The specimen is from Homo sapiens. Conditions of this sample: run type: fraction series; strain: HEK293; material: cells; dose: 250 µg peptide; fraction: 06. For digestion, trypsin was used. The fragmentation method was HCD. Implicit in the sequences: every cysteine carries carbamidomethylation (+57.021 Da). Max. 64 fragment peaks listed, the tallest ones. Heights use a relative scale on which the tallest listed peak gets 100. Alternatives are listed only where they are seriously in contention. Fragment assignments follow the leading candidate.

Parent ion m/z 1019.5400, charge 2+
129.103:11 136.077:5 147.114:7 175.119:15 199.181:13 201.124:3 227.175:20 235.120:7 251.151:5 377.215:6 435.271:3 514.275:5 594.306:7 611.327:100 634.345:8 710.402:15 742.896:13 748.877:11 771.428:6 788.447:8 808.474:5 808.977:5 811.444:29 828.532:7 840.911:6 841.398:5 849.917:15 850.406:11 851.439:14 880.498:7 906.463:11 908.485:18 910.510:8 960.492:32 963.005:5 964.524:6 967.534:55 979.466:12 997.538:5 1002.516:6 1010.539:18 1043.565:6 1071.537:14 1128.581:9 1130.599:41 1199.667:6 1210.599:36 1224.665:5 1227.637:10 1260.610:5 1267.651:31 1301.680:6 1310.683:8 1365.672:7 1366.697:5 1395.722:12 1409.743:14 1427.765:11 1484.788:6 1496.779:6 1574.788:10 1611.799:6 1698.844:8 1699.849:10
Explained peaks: 136.077 [imm. Y], 175.119 [y1], 199.181 [a2], 201.124 [int IS], 227.175 [b2], 235.120 [int PH], 377.215 [y3], 514.275 [y4], 594.306 [y5-NH3], 611.327 [y5], 710.402 [y6], 748.877 [y13^2+], 771.428 [b7], 811.444 [y7], 840.911 [y15-H2O^2+], 841.398 [y15-NH3^2+], 849.917 [y15^2+], 880.498 [a8], 906.463 [y16^2+], 908.485 [b8], 910.510 [y8], 963.005 [y17^2+], 967.534 [y9], 1010.539 [parent-H2O^2+], 1071.537 [b9], 1128.581 [b10], 1130.599 [y10], 1210.599 [b11-NH3], 1227.637 [b11], 1267.651 [y11], 1310.683 [b12-H2O], 1395.722 [y12], 1409.743 [b13-H2O], 1427.765 [b13], 1496.779 [y13], 1611.799 [y14], 1698.844 [y15], 1699.849 [y15 13C]
Ranked matches:
1. LLISDTQHYGVTVPHTTR (99%)
Modified residues: none
Cleavages seen: 16 of 17
Protein: MAGUK p55 subfamily member 7 (MPP7, Q5T2T1)
Location: 388-405
Organism: Homo sapiens
Precursor neutral mass: 2037.065 Da
Stretches of unproven order: none